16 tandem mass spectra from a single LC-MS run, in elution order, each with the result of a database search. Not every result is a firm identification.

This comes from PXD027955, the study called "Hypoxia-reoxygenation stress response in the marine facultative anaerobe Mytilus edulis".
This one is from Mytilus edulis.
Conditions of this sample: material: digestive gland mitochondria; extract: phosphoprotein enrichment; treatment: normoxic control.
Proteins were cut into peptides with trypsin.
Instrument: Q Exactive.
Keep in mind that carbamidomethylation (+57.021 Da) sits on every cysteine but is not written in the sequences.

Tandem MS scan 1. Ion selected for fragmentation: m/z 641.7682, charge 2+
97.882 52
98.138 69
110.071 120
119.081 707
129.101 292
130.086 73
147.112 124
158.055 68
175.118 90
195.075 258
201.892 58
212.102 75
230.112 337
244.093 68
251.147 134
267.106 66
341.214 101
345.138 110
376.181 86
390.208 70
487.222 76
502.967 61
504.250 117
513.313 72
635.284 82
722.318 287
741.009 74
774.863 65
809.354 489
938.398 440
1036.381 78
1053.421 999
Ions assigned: 175.118 y1, 390.208 y3, 504.250 y4, 635.284 y5, 722.318 y6, 809.354 y7, 938.398 y8, 1053.421 y9, 230.112 b2, 345.138 b3, 487.222 y4-NH3, 212.102 b2-H2O, 244.093 QD internal
Top candidate: TQDESSMNTNR
Match probability: 99%
Theoretical neutral mass: 1281.5255 Da
Cleavages seen: 8 of 10

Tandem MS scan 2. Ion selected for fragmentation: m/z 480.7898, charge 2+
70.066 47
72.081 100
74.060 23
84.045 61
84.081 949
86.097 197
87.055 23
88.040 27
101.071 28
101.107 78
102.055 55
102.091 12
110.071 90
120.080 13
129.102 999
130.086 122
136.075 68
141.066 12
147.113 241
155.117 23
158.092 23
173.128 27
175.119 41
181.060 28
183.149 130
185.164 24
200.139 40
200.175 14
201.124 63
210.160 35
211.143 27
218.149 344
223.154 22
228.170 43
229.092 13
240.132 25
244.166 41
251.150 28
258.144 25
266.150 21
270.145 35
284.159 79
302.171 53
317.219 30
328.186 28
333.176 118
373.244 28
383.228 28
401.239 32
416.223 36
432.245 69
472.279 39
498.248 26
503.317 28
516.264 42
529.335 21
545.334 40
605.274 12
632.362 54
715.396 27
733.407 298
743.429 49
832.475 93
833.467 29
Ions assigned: 147.113 y1, 218.149 y2, 333.176 y3, 432.245 y4, 632.362 y6, 733.407 y7, 832.475 y8, 228.170 b2, 529.335 b5, 743.429 b7, 129.102 y1-H2O, 130.086 y1-NH3, 200.139 y2-H2O, 201.124 y2-NH3, 715.396 y7-H2O, 210.160 b2-H2O, 211.143 b2-NH3, 101.107 a1, 200.175 a2, 472.279 precursor-NH3^2, 284.159 TSL-H2O internal, 302.171 TSL internal, 328.186 LVD internal, 401.239 VTSL internal, 72.081 immonium V, 74.060 immonium T, 84.081 immonium K-NH3, 86.097 immonium L/I, 88.040 immonium D
Top candidate: KVTSLVDAK
Match probability: 99%
Theoretical neutral mass: 959.5651 Da
Cleavages seen: 7 of 8

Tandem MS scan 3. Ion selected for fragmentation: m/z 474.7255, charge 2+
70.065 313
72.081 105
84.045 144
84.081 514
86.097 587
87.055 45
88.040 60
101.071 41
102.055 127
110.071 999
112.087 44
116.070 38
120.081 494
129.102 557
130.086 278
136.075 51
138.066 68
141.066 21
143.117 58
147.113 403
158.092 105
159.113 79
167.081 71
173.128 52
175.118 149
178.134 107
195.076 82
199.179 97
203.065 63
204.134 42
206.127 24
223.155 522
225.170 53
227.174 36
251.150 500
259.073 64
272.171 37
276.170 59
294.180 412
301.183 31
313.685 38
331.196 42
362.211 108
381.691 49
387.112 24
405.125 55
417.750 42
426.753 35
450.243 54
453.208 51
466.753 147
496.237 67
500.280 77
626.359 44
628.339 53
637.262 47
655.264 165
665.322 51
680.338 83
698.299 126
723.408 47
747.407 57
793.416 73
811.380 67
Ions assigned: 147.113 y1, 294.180 y2, 496.237 y4, 698.299 y6, 811.380 y7, 251.150 b2, 453.208 b4, 655.264 b6, 129.102 y1-H2O, 130.086 y1-NH3, 276.170 y2-H2O, 223.155 a2, 203.065 SD internal, 405.125 SDSD internal, 84.081 immonium K-NH3, 86.097 immonium L/I, 88.040 immonium D, 110.071 immonium H, 120.081 immonium F
Top candidate: HLSDSDFK
Match probability: 99%
Theoretical neutral mass: 947.4349 Da
Cleavages seen: 5 of 7

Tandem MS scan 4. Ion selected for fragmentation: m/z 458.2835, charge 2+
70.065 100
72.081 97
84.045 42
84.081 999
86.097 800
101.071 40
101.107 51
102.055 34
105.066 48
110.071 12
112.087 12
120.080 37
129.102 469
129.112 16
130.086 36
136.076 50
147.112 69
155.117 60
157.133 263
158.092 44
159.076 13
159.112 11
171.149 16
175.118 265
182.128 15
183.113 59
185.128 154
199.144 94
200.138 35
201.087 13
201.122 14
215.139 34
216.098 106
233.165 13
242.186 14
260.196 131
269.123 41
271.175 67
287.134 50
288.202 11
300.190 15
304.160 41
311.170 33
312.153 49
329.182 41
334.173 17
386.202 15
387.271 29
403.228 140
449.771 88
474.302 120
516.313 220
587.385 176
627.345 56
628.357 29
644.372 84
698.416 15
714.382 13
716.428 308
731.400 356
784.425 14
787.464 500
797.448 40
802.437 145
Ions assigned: 175.118 y1, 288.202 y2, 387.271 y3, 474.302 y4, 587.385 y5, 716.428 y6, 787.464 y7, 200.138 b2, 329.182 b3, 158.092 y1-NH3, 271.175 y2-NH3, 698.416 y6-H2O, 182.128 b2-H2O, 183.113 b2-NH3, 311.170 b3-H2O, 312.153 b3-NH3, 101.107 a1, 449.771 precursor-NH3^2, 201.087 AE internal, 201.122 LS internal, 300.190 LSV internal, 72.081 immonium V, 84.045 immonium E-H2O, 84.081 immonium K-NH3, 86.097 immonium L/I, 102.055 immonium E, 112.087 immonium R-NH3, 129.112 immonium R
Top candidate: KAELSVLR
Match probability: 99%
Theoretical neutral mass: 914.5549 Da
Cleavages seen: 7 of 7
Likely co-fragmented peptide: LASQIVER, charge 2, m/z 458.27; its peaks: 185.128 b2, 304.160 y2, 403.228 y3, 516.313 y4, 644.372 y5, 731.400 y6, 802.437 y7

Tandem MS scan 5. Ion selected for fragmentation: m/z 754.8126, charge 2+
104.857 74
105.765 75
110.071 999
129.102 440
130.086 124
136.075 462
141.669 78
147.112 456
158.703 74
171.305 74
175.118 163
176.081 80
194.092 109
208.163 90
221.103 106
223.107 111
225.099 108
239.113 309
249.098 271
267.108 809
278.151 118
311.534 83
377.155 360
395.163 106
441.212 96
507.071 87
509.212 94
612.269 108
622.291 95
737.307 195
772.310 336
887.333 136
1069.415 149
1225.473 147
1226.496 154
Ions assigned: 147.112 y1, 278.151 y2, 441.212 y3, 612.269 y6, 772.310 y7, 887.333 y8, 267.108 b2, 395.163 b3, 509.212 b4, 622.291 b5, 737.307 b6, 129.102 y1-H2O, 130.086 y1-NH3, 1225.473 y11-NH3, 249.098 b2-H2O, 377.155 b3-H2O, 239.113 a2, 110.071 immonium H, 136.075 immonium Y
Top candidate: HEQNIDCGGGYMK
Match probability: 99%
Theoretical neutral mass: 1507.6184 Da
Cleavages seen: 9 of 12

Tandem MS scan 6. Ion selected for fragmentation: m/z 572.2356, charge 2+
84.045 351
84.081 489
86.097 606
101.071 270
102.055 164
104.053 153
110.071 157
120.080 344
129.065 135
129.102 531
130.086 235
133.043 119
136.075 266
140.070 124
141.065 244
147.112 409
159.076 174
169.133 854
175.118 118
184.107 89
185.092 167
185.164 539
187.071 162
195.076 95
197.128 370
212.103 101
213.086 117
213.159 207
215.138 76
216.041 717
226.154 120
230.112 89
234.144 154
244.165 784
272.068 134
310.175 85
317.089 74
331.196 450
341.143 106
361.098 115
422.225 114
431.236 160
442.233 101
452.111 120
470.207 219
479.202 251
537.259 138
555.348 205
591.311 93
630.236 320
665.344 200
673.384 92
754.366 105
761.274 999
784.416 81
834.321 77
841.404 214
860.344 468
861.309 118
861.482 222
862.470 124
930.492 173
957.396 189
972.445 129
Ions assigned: 147.112 y1, 310.175 y2, 470.207 y3, 630.236 y4, 761.274 y5, 860.344 y6, 957.396 y7, 479.202 y7^2, 187.071 b2, 129.102 y1-H2O, 130.086 y1-NH3, 159.076 a2, 452.111 MCC internal, 84.081 immonium K-NH3, 104.053 immonium M, 133.043 immonium C(cam), 136.075 immonium Y
Top candidate: ADPVMCCYK
Match probability: 99%
Theoretical neutral mass: 1142.4559 Da
Cleavages seen: 7 of 8

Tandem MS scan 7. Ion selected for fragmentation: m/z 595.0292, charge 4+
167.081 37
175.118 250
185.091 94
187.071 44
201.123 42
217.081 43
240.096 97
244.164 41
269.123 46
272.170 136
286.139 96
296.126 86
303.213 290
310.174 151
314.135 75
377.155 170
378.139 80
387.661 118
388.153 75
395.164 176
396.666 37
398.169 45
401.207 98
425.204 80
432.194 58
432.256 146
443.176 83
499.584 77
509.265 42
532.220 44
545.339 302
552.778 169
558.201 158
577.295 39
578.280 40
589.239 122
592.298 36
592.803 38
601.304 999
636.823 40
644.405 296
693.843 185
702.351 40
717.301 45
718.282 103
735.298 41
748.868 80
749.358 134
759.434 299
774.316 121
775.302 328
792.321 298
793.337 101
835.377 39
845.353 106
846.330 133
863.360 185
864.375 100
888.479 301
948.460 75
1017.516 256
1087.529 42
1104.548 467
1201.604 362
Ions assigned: 175.118 y1, 303.213 y2, 432.256 y3, 545.339 y4, 644.405 y5, 759.434 y6, 888.479 y7, 1017.516 y8, 509.265 y8^2, 1104.548 y9, 552.778 y9^2, 1201.604 y10, 601.304 y10^2, 401.207 y10^3, 636.823 y11^2, 693.843 y13^2, 395.164 b3, 735.298 b7, 792.321 b8, 396.666 b8^2, 863.360 b9, 1087.529 y9-NH3, 592.298 y10-H2O^2, 748.868 y14-H2O^2, 749.358 y14-NH3^2, 240.096 b2-H2O, 377.155 b3-H2O, 378.139 b3-NH3, 589.239 b6-NH3, 718.282 b7-NH3, 774.316 b8-H2O, 775.302 b8-NH3, 387.661 b8-H2O^2, 388.153 b8-NH3^2, 845.353 b9-H2O, 846.330 b9-NH3, 167.081 PS-H2O internal, 185.091 PS internal, 187.071 GE internal, 217.081 SE internal, 314.135 PSE internal, 443.176 PSEE internal, 558.201 PSEED internal, 592.803 y10-H2O^2+i
Top candidate: QEHPGGEGAQGGAPSEEDVLEKR
Match probability: 99%
Theoretical neutral mass: 2376.0942 Da
Cleavages seen: 16 of 22

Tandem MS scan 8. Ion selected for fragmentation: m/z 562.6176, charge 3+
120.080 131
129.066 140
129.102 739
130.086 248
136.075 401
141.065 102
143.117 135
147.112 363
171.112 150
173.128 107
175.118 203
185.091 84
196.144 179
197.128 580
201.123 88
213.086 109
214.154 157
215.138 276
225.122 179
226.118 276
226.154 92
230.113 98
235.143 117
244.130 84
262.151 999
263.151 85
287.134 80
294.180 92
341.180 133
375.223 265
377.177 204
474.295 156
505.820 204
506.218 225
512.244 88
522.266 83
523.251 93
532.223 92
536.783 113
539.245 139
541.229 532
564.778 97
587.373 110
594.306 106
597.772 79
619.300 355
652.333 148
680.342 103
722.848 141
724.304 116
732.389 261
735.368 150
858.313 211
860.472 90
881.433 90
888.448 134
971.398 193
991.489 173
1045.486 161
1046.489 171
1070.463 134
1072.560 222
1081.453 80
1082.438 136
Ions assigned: 147.112 y1, 375.223 y3, 474.295 y4, 587.373 y5, 991.489 y9, 564.778 y10^2, 722.848 y14^2, 129.102 y1-H2O, 130.086 y1-NH3, 244.130 y2-H2O, 225.122 b2-NH3, 1081.453 b11-H2O, 1082.438 b11-NH3, 541.229 b11-H2O^2, 597.772 b12-H2O^2, 214.154 a2
Top candidate: QLGGTTHSDSDIVIDK
Match probability: 90%
Theoretical neutral mass: 1684.8268 Da
Cleavages seen: 7 of 15

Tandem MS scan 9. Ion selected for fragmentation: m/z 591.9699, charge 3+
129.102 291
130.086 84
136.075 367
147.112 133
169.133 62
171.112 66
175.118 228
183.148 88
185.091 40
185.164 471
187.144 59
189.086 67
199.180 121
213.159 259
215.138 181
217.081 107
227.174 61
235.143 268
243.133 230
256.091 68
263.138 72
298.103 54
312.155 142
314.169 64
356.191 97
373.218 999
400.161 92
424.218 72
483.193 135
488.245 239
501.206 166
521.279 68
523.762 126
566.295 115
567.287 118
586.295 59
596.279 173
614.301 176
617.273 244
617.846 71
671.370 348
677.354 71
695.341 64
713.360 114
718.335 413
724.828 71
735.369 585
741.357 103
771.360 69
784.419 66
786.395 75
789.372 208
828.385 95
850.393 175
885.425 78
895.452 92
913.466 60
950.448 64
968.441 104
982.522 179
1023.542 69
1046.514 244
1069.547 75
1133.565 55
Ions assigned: 147.112 y1, 735.369 y6, 850.393 y7, 1046.514 y9, 523.762 y9^2, 724.828 y13^2, 213.159 b2, 129.102 y1-H2O, 130.086 y1-NH3, 671.370 y6-CH4SO, 718.335 y6-NH3, 786.395 y7-CH4SO, 982.522 y9-CH4SO, 1069.547 y10-CH4SO, 185.164 a2, 586.295 precursor-NH3^3, 312.155 PVD internal, 314.169 LEA internal
Top candidate: VLLEADSPVDPM[Oxidation]DKTK
Match probability: 90%
Theoretical neutral mass: 1772.8866 Da
Cleavages seen: 6 of 15
Likely co-fragmented peptide: FDHTIVDGTATEDPTR, charge 3, m/z 592.28; its peaks: 175.118 y1, 373.218 y3, 400.161 b3, 488.245 y4, 501.206 b4, 713.360 b6, 789.372 y7, 828.385 b7

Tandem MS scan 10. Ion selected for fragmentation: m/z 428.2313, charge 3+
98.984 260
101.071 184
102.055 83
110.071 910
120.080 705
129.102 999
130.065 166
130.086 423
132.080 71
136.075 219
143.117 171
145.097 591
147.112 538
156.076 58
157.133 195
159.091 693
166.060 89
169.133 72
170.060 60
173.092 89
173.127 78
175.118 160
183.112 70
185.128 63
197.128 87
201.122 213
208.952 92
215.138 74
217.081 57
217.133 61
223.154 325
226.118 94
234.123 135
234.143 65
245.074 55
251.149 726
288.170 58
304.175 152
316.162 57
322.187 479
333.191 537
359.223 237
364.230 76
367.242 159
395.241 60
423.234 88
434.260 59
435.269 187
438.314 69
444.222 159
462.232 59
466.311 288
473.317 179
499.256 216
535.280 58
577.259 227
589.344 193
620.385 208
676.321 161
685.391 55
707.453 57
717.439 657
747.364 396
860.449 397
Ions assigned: 147.112 y1, 333.191 y2, 462.232 y3, 577.259 y4, 676.321 y5, 747.364 y6, 860.449 y7, 499.256 y8^2, 173.092 b2, 423.234 b4, 129.102 y1-H2O, 130.086 y1-NH3, 316.162 y2-NH3, 444.222 y3-H2O, 589.344 b6-H2O, 145.097 a2, 395.241 a4, 322.187 ALH internal, 364.230 LHL internal, 435.269 ALHL internal, 102.055 immonium E, 110.071 immonium H, 159.091 immonium W
Top candidate: TALHLAVDEWK
Match probability: 99%
Theoretical neutral mass: 1281.6717 Da
Cleavages seen: 9 of 10

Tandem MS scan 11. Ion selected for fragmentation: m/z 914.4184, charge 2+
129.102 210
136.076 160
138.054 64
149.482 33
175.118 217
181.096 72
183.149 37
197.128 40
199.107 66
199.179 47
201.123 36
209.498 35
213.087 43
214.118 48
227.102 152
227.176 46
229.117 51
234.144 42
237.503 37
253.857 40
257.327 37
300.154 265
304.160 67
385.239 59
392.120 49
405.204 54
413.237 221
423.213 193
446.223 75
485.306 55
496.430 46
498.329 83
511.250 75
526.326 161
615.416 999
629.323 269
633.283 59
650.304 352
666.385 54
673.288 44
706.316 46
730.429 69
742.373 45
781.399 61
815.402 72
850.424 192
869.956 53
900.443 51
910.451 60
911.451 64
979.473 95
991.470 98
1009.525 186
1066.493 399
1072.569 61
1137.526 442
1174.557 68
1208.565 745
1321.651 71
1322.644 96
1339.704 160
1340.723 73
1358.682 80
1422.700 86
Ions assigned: 175.118 y1, 650.304 y5, 850.424 y7, 1066.493 y9, 1137.526 y10, 1208.565 y11, 1321.651 y12, 1422.700 y13, 633.283 y5-NH3, 673.288 b7-H2O, 1322.644 y12+i
Top candidate: ASSCTIAASESLPFACR
Match probability: 99%
Theoretical neutral mass: 1826.8291 Da
Cleavages seen: 8 of 16

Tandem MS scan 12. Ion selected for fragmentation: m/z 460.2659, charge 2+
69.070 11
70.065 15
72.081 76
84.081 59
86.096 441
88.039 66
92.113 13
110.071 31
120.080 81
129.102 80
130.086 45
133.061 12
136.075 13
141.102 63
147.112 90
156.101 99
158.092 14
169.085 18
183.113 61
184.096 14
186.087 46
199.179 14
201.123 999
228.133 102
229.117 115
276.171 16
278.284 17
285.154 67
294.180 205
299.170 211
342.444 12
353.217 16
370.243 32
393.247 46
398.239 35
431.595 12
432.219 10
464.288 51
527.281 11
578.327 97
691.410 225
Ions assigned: 147.112 y1, 294.180 y2, 393.247 y3, 464.288 y4, 578.327 y5, 691.410 y6, 229.117 b2, 527.281 b5, 129.102 y1-H2O, 130.086 y1-NH3, 276.171 y2-H2O, 88.039 a1, 201.123 a2, 158.092 NA-CO internal, 186.087 NA internal, 228.133 LN internal, 285.154 NAV internal, 299.170 LNA internal, 398.239 LNAV internal, 432.219 NAVF internal, 72.081 immonium V, 84.081 immonium K-NH3, 86.096 immonium L/I, 120.080 immonium F
Top candidate: DILNAVFK
Match probability: 99%
Theoretical neutral mass: 918.5175 Da
Cleavages seen: 6 of 7

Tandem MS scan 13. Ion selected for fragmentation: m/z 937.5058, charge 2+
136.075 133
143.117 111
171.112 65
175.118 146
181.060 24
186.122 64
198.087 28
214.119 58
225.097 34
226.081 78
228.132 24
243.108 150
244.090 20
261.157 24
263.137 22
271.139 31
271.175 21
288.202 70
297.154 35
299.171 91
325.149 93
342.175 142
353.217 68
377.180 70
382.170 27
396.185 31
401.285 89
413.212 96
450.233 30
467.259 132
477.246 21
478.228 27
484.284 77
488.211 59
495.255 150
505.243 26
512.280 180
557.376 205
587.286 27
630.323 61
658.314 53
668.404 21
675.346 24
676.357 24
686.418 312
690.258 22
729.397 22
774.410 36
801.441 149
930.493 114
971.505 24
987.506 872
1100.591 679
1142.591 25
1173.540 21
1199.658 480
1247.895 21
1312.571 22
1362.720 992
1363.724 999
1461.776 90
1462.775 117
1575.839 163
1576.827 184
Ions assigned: 175.118 y1, 288.202 y2, 401.285 y3, 557.376 y5, 686.418 y6, 801.441 y7, 930.493 y8, 987.506 y9, 1100.591 y10, 1199.658 y11, 1362.720 y12, 1461.776 y13, 1575.839 y14, 171.112 b2, 299.171 b3, 413.212 b4, 512.280 b5, 675.346 b6, 774.410 b7, 668.404 y6-H2O, 396.185 b4-NH3, 495.255 b5-NH3, 658.314 b6-NH3, 143.117 a2, 271.175 a3, 484.284 a5, 186.122 NV-CO internal, 214.119 NV internal, 243.108 QN internal, 263.137 VY internal, 342.175 QNV internal, 377.180 NVY internal, 136.075 immonium Y, 1363.724 y12+i, 1462.775 y13+i
Top candidate: GIQNVYVLGEDEGVILR
Match probability: 99%
Theoretical neutral mass: 1872.9945 Da
Cleavages seen: 14 of 16

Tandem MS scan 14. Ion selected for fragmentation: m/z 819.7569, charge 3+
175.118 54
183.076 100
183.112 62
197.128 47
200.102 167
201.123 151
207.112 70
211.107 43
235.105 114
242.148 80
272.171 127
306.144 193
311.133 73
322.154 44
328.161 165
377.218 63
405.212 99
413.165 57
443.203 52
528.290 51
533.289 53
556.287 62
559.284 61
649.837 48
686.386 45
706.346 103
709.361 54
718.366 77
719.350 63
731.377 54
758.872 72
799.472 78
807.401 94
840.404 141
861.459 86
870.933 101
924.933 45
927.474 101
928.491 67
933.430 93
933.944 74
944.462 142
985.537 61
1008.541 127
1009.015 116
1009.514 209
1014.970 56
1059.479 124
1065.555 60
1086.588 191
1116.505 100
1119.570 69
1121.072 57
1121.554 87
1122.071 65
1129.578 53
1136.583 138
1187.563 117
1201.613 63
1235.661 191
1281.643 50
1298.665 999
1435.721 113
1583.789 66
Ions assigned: 175.118 y1, 686.386 y6, 799.472 y7, 985.537 y9, 1086.588 y10, 1201.613 y11, 1298.665 y12, 649.837 y12^2, 1435.721 y13, 718.366 y13^2, 870.933 y16^2, 927.474 y17^2, 1009.015 y18^2, 1065.555 y19^2, 1129.578 y20^2, 200.102 b2, 328.161 b3, 1281.643 y12-NH3, 709.361 y13-H2O^2, 1121.072 y20-NH3^2, 183.076 b2-NH3, 311.133 b3-NH3, 183.112 LS-H2O internal, 201.123 LS internal, 242.148 QL internal, 306.144 SAF internal, 405.212 QLY internal, 443.203 SAFH internal, 1009.514 y18^2+i
Top candidate: AQQLYLSAFHPDTGELQNVIGR
Match probability: 99%
Theoretical neutral mass: 2456.2448 Da
Cleavages seen: 13 of 21

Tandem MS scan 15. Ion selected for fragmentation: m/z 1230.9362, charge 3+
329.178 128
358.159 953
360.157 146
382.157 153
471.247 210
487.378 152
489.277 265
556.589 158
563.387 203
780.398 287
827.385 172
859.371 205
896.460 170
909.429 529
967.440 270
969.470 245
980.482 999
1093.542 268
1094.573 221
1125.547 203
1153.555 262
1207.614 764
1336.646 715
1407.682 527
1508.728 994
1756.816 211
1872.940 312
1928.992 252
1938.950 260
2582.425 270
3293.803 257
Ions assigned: 489.277 y4, 780.398 y6, 909.429 y7, 980.482 y8, 1093.542 y9, 1207.614 y10, 1336.646 y11, 1407.682 y12, 1508.728 y13, 358.159 b3, 471.247 b4, 1872.940 y17-CH4SO, 360.157 DLM internal
Top candidate: LEDLMWAALTDSHTGLPM[Oxidation]AITAENLAEQYNISR
Match probability: 60%
Lower-ranked matches: LEDLM[Oxidation]WAALTDSHTGLPMAITAENLAEQYNISR (prob. 25%)
Localization is not certain.

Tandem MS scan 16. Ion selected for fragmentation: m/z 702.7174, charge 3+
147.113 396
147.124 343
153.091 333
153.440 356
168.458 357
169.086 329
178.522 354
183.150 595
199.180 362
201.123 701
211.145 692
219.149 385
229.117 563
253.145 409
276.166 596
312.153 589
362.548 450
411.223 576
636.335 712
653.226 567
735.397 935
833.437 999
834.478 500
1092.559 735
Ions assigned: 147.113 y1, 636.335 y5, 735.397 y6, 834.478 y7, 1092.559 y9, 229.117 b2, 312.153 b3-H2O, 411.223 b4-H2O, 201.123 a2, 183.150 LP-CO internal, 211.145 LP internal
Top candidate: EVTVYLPLVEEVVNDFIK
Match probability: 90%
Theoretical neutral mass: 2105.1296 Da
Cleavages seen: 6 of 17